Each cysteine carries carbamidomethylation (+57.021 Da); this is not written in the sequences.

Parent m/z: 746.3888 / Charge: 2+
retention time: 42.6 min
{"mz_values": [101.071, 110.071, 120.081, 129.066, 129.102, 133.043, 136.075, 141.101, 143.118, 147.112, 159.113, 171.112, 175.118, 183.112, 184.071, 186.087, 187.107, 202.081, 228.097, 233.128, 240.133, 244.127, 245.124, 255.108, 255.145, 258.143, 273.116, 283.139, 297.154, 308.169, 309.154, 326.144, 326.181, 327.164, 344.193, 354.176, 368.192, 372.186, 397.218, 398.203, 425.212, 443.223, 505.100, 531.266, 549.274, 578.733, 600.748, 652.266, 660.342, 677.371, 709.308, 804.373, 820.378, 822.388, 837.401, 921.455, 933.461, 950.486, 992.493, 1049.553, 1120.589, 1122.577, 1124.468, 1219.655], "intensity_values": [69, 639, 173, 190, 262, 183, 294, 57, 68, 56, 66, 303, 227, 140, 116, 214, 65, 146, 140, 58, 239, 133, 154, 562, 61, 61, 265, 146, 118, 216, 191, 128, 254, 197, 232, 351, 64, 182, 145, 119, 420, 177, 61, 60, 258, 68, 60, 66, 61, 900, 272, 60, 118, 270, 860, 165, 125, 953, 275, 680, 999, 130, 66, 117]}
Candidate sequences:
1. AGGSVAVLCPYNRK [99%]
PTMs: only the fixed ones
Precursor mass error: -2.2 ppm
Intensity explained: 67%
Backbone bonds with an ion: 9 of 13
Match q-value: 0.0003
From protein: Polymeric immunoglobulin receptor (PIGR, P01833)
Residues: 363-376
Protein's organism: Homo sapiens
Cleavage: one end was not made by the enzyme
Residues the ladder does not order: A1-G2, P10-R13
Peak annotations:
m/z 101.071: a2+
m/z 129.066: b2+
m/z 129.102: y1-H2O+
m/z 133.043: imm C(cam)
m/z 136.075: imm Y
m/z 143.118: VA-CO internal
m/z 147.112: y1+
m/z 159.113: SV-CO internal
m/z 171.112: VA internal
m/z 184.071: GGS-H2O internal
m/z 186.087: b3+
m/z 187.107: SV internal
m/z 202.081: GGS internal
m/z 240.133: SVA-H2O internal
m/z 244.127: GSV internal
m/z 245.124: a4+
m/z 255.108: b4-H2O+
m/z 258.143: SVA internal
m/z 273.116: b4+
m/z 344.193: a5+
m/z 354.176: b5-H2O+
m/z 372.186: b5+
m/z 425.212: b6-H2O+
m/z 443.223: b6+
m/z 531.266: PYNR internal
m/z 660.342: y5-NH3+
m/z 677.371: y5+
m/z 820.378: y6-NH3+
m/z 837.401: y6+
m/z 933.461: y7-NH3+
m/z 950.486: y7+
m/z 1049.553: y8+
m/z 1120.589: y9+
m/z 1219.655: y10+

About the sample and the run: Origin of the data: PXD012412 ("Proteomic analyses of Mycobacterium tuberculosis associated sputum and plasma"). The study covers Mycobacterium tuberculosis and Homo sapiens. Recorded for this sample: extract: FASP tryptic digest. Protease used: trypsin. These are HCD spectra acquired on Q Exactive.